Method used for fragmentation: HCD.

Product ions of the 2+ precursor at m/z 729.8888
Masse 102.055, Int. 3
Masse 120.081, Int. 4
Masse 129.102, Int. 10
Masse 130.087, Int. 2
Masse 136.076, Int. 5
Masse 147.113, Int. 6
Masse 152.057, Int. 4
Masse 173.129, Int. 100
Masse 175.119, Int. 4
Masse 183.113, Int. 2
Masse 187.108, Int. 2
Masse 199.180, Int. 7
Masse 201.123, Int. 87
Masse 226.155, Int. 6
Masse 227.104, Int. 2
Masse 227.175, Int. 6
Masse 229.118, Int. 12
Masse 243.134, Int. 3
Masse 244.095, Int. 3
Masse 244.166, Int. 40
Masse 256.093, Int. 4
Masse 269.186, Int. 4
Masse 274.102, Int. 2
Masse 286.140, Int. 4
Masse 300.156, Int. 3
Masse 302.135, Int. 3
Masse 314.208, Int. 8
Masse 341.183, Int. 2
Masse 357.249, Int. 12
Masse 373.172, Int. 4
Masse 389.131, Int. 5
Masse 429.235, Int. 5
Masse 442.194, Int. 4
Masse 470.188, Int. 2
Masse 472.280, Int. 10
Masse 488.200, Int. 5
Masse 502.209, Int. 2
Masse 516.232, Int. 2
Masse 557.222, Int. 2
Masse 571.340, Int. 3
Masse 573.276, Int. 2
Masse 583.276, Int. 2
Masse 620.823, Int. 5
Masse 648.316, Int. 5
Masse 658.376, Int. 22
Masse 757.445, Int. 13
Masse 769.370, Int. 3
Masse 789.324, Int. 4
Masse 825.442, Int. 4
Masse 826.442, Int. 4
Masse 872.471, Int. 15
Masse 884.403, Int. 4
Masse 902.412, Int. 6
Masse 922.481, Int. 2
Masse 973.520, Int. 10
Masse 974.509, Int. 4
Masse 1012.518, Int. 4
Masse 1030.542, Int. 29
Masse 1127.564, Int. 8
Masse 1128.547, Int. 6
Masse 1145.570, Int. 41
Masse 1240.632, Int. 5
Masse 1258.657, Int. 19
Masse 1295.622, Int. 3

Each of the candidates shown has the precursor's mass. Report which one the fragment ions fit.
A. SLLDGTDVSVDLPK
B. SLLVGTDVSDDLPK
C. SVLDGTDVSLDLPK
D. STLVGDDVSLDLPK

Candidate A.

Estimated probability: 0.99
Annotated peaks: 129.10: y1-18, 130.09: y1-17, 147.11: y1, 173.13: a2, 183.11: b2-18, 187.11: int VS, 199.18: int LL-28, 201.12: b2, 226.16: y2-18, 227.18: int LL, 229.12: int LD, 244.17: y2, 256.09: int DGT-18, 274.10: int DGT, 286.14: int LDG, 302.14: int DVS, 314.21: b3, 357.25: y3, 373.17: int GTDV, 389.13: int DGTD, 429.24: b4, 472.28: y4, 571.34: y5, 620.82: y12-18^2, 658.38: y6, 757.45: y7, 872.47: y8, 973.52: y9, 1030.54: y10, 1127.56: y11-18, 1128.55: y11-17, 1145.57: y11, 1240.63: y12-18, 1258.66: y12